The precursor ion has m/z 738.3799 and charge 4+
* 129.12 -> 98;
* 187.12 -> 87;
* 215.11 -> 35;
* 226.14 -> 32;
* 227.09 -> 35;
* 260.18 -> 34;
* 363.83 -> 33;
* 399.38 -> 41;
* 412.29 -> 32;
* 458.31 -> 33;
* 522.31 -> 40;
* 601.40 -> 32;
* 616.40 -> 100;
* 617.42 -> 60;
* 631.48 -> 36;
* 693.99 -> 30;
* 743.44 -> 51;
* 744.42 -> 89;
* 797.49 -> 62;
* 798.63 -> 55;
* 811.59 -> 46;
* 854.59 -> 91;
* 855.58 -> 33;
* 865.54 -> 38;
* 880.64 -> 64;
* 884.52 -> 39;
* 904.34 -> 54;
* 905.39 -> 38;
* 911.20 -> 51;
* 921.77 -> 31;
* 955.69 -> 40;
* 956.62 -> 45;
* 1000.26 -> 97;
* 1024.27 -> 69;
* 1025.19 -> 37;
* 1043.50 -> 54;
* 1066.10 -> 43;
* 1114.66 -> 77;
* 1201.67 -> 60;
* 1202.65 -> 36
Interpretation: STENVNKMPELSSFGKPSSSVQGTGLIR (good, 90%)
Molecular formula: C125H208N36O44S; Theoretical neutral mass: 2949.4866 Da; Share of listed intensity explained: 35%; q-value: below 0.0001; Source protein: Rho GTPase-activating protein 12 (Arhgap12, Q8C0D4); Observed mass: 2949.490 Da; Order not fixed by the main ion series: S1-T2, E3-M8, P9-E10, S12-F14, P17-V21, G23-T24, G25-R28
Interpreted peaks: y4 458.31, y6 616.40, y14^2 693.99, y7 744.42, b15^2 811.59, y17^2 854.59, b8 904.34, b8 13C 905.39, y18^2 911.20, y26^3 921.77, y20^2 1024.27, y12 1201.67, y12 13C 1202.65

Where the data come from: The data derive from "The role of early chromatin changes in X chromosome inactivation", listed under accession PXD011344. Taxon: Mus musculus. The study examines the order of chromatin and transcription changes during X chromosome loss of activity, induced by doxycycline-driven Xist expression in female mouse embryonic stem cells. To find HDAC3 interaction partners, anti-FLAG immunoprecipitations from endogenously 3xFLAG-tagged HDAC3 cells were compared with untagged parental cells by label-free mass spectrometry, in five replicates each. Recorded for this sample: strain: TX1072 female embryonic stem cell line or derived clone; material: embryonic stem cell nuclear extract; extract: anti-FLAG immunoprecipitation, on-bead digest. The digesting enzyme was trypsin. MS instrument: Orbitrap Fusion | fragmentation: HCD. The fragment scans are low resolution (about ±0.5 m/z).